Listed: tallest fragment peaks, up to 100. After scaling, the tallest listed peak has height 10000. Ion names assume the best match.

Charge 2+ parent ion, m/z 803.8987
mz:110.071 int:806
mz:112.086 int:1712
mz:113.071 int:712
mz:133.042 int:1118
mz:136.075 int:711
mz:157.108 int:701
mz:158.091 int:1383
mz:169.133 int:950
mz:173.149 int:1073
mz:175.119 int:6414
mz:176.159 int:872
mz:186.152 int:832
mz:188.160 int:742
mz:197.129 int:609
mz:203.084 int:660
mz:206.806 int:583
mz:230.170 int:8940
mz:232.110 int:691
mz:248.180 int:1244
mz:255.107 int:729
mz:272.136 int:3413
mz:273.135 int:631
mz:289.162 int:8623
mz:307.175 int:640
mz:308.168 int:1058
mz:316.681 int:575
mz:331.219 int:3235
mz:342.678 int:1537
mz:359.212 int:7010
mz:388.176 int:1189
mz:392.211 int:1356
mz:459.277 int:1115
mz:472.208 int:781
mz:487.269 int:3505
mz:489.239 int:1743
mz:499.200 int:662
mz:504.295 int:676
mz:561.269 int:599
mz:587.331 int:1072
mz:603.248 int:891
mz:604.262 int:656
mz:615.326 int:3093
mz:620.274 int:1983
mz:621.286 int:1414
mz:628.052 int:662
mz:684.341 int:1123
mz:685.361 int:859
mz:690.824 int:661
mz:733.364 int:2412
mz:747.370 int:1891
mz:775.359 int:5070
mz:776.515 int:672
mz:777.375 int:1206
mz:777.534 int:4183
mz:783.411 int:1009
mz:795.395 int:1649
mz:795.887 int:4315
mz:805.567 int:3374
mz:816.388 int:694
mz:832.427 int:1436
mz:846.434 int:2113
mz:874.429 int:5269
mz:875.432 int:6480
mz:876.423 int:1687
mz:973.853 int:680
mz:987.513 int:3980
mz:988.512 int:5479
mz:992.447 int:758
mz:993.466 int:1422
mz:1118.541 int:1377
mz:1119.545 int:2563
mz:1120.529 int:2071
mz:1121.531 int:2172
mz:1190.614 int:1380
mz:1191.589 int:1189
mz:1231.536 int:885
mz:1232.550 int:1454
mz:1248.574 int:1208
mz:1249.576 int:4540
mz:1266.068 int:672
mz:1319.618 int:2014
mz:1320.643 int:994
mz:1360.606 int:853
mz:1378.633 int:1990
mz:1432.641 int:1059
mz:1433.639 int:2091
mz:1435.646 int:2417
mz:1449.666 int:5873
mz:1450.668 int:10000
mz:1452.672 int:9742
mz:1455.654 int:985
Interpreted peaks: 112.086 (Imm-R-NH3), 133.042 (Imm-C(cam)), 157.108 (y1-H2O), 158.091 (y1-NH3), 175.119 (y1), 230.170 (intact tag), 272.136 (y2-NH3), 289.162 (y2), 331.219 (a1), 359.212 (b1), 459.277 (a2), 472.208 (y4-NH3), 487.269 (b2), 489.239 (y4), 587.331 (a3), 603.248 (y5-NH3), 615.326 (b3), 620.274 (y5), 733.364 (y6), 775.359 (b4), 795.395 (precursor-NH3 2+), 832.427 (y7), 846.434 (a5), 874.429 (b5), 987.513 (b6), 992.447 (y8), 1118.541 (b7), 1120.529 (y9), 1121.531 (y9 13C), 1231.536 (y10-NH3), 1248.574 (y10)
Assignment: (+229.16)-EQQC(+57.02)VIMAENR (prob. 0.99)
Mods: a TMT 6/10/11-plex tag on the N-terminus and carbamidomethylation on C4; Elemental formula: C62[13C]4H112N19[15N]O22S2; Mass error: +1.4 ppm; Matched intensity: 45%; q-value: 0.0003; Stretches of unproven order: A8-E9

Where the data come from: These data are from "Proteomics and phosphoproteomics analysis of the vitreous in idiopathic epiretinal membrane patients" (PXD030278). Sample source (organism): Homo sapiens. The sample: material: vitreous humor. Proteolysis was carried out with trypsin. Spectra from Orbitrap Exploris 480, fragmentation method HCD.